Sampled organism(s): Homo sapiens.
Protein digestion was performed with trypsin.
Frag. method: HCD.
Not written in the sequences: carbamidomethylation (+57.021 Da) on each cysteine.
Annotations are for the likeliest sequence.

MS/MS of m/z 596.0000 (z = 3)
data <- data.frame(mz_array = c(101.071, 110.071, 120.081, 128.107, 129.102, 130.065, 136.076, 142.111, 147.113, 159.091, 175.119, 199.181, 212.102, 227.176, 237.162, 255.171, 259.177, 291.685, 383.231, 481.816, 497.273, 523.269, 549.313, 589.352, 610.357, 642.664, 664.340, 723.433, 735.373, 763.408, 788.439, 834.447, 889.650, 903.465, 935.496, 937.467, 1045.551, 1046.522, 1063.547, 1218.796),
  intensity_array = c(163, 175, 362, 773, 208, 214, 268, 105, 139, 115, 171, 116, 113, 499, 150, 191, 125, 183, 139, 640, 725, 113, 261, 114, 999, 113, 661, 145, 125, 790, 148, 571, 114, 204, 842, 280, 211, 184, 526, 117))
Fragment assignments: 175.119 y1+ | 549.313 y4+ | 664.340 y5+ | 763.408 y6+ | 834.447 y7+ | 935.496 y8+ | 1063.547 y9+ | 255.171 b2+ | 383.231 b3+ | 497.273 b4+ | 610.357 b5+ | 723.433 b6+ | 1045.551 y9-H2O+ | 1046.522 y9-NH3+ | 523.269 y9-H2O++ | 237.162 b2-H2O+ | 128.107 a1+ | 227.176 a2+ | 101.071 Q immonium | 120.081 F immonium
Sequence: [+42.0106]-LVQNIIQTAVDQFVR
Match probability: 99%
Calculated mass: 1784.9785 Da | Bond coverage: 11 of 14 | Organism: Homo sapiens | Precursor neutral mass: 1784.978 Da